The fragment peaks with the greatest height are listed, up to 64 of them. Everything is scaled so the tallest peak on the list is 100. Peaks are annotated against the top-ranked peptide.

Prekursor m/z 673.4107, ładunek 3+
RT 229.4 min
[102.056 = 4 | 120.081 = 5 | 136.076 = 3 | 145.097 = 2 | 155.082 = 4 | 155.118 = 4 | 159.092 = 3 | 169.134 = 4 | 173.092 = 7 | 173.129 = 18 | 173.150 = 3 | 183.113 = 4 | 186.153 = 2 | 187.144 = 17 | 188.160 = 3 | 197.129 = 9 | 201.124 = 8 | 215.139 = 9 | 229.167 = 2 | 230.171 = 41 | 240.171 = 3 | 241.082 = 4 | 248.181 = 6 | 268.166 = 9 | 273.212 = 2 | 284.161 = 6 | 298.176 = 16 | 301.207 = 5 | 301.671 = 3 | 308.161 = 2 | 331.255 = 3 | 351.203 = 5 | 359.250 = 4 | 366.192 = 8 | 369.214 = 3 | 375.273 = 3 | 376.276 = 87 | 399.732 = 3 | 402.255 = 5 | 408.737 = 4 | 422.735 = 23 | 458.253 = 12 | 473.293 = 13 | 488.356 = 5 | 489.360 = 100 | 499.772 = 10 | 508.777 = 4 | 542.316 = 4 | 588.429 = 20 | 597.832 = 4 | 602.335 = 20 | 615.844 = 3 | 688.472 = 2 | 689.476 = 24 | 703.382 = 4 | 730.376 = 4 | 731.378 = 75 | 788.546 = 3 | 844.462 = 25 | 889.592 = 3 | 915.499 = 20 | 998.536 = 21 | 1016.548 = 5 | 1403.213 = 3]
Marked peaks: {"y1": 376.276, "y2": 489.360, "y3": 588.429, "y4": 689.476, "y5": 788.546, "y6": 889.592, "b1": 301.207, "b2": 402.255, "b3": 473.293, "b4": 602.335, "b5": 731.378, "b6": 844.462, "b7": 915.499, "b8": 1016.548, "y1-NH3": 359.250, "b8-H2O": 998.536, "a1": 273.212, "a5": 703.382, "internal-TA-CO": 145.097, "internal-TA-H2O": 155.082, "internal-TA": 173.092, "internal-TV-CO": 173.129, "internal-TV-H2O": 183.113, "internal-TL-CO": 187.144, "internal-TL-H2O": 197.129, "internal-TV": 201.124, "internal-TL": 215.139, "immonium E": 102.056, "tag ion": 230.171}
What it could be:
* [TMT6plex]-ATAEEIATLTVTVLK[TMT6plex] - very strong
Precursor error: +1.3 ppm; Bonds covered: 14 of 14; From protein: fructose-bisphosphate aldolase (EHUX00137_LOCUS43421, A0A6T0BKL7); Residues: 252-266; Organism: Emiliania huxleyi; Observed mass: 2017.210 Da; Order taken from the database: none

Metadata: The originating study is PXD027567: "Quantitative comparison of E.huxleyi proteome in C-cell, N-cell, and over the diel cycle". Species of origin: Emiliania huxleyi. enzyme=trypsin. Fragmentation was carried out by HCD, with Q Exactive HF as the instrument.